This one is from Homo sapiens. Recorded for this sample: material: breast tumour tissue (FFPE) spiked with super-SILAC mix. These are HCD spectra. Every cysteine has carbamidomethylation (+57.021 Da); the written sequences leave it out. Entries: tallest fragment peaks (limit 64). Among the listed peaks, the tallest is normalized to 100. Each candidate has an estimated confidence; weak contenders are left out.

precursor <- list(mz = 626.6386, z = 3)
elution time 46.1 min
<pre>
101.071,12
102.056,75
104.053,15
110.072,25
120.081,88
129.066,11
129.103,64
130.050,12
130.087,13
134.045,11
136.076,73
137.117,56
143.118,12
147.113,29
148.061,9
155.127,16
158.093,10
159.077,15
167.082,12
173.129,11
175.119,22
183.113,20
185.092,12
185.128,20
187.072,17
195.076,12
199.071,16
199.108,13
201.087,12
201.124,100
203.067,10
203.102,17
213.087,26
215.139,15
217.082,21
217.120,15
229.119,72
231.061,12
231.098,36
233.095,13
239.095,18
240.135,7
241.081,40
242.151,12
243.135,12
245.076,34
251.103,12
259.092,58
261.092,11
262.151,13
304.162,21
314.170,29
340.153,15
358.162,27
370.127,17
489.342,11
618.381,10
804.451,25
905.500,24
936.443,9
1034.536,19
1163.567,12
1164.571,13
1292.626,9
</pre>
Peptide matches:
- VEEVEEEETGEETKLK - near certain, 99%
Mods: none; Formula: C78H128N18O35; Calculated mass: 1876.8789 Da; Explained intensity: 34%; Bonds covered: 10 of 15; Species: Homo sapiens; Observed mass: 1876.894 Da; Residues whose order the peaks leave open: V1-E2, V4-E5, G10-E11, T13-L15
Ions assigned:
<pre>
101.071,12 = unknown
102.056,75 = imm(E)
104.053,15 = unknown
110.072,25 = unknown
120.081,88 = unknown
129.066,11 = unknown
129.103,64 = y1-H2O
130.050,12 = unknown
130.087,13 = y1-NH3
134.045,11 = unknown
136.076,73 = unknown
137.117,56 = unknown
143.118,12 = unknown
147.113,29 = y1
148.061,9 = unknown
155.127,16 = unknown
158.093,10 = unknown
159.077,15 = unknown
167.082,12 = unknown
173.129,11 = unknown
175.119,22 = unknown
183.113,20 = unknown
185.092,12 = unknown
185.128,20 = unknown
187.072,17 = unknown
195.076,12 = unknown
199.071,16 = unknown
199.108,13 = unknown
201.087,12 = unknown
201.124,100 = a2
203.067,10 = unknown
203.102,17 = unknown
213.087,26 = unknown
215.139,15 = unknown
217.082,21 = unknown
217.120,15 = unknown
229.119,72 = b2
231.061,12 = unknown
231.098,36 = unknown
233.095,13 = unknown
239.095,18 = unknown
240.135,7 = unknown
241.081,40 = unknown
242.151,12 = unknown
243.135,12 = unknown
245.076,34 = unknown
251.103,12 = unknown
259.092,58 = unknown
261.092,11 = unknown
262.151,13 = unknown
304.162,21 = unknown
314.170,29 = unknown
340.153,15 = b3-H2O
358.162,27 = b3
370.127,17 = unknown
489.342,11 = y4
618.381,10 = y5
804.451,25 = y7
905.500,24 = y8
936.443,9 = unknown
1034.536,19 = y9
1163.567,12 = y10
1164.571,13 = y10+i
1292.626,9 = y11
</pre>